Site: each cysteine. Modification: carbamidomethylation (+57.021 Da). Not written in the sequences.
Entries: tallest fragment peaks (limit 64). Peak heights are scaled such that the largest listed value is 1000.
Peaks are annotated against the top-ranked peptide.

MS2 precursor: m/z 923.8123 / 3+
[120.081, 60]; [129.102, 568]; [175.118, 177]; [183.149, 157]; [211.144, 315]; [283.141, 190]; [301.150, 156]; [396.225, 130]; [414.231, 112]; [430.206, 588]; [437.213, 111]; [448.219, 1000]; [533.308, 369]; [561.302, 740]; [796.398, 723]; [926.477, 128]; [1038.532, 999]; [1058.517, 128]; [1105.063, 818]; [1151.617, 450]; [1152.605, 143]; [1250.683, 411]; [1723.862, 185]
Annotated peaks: 175.118 = y1 +R, 437.213 = y3 +FD, 796.398 = y6 +PYV, 1038.532 = y9 +GGK, 1151.617 = y10 +I, 1250.683 = y11 +V, 1723.862 = y16, 1105.063 = y20++, 301.150 = b3 +GDK, 448.219 = b4 +F, 561.302 = b5 +I, 1152.605 = y21-H2O++, 283.141 = b3-H2O, 430.206 = b4-H2O, 533.308 = a5, 183.149 = int. IP-CO, 211.144 = int. IP, 120.081 = F immonium
Ranked matches:
1) GDKFIPIFQGDDSVVIGGKPYVFDR	0.90
PTMs: none; Molecular formula: C129H193N31O37; Precursor mass error: -0.8 ppm; Bond coverage: 10 of 24; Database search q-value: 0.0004; Organism: Homo sapiens; Observed mass: 2768.415 Da; Order taken from the database: G1-K3, P6-Q9, G10-V14, G17-K19, P20-V22, F23-D24

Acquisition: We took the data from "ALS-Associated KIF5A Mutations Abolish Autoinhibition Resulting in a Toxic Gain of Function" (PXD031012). The sample originates from Homo sapiens. The sample: strain: SK-N-AS; material: cell lysate; genotype: V5-KIF5A wild type; treatment: anti-V5 immunoprecipitation; time: 24 h after transfection; extract: V5 immunoprecipitate eluate; method: nanoLC C18, positive mode, DDA, Q Exactive. Digestion was done with trypsin.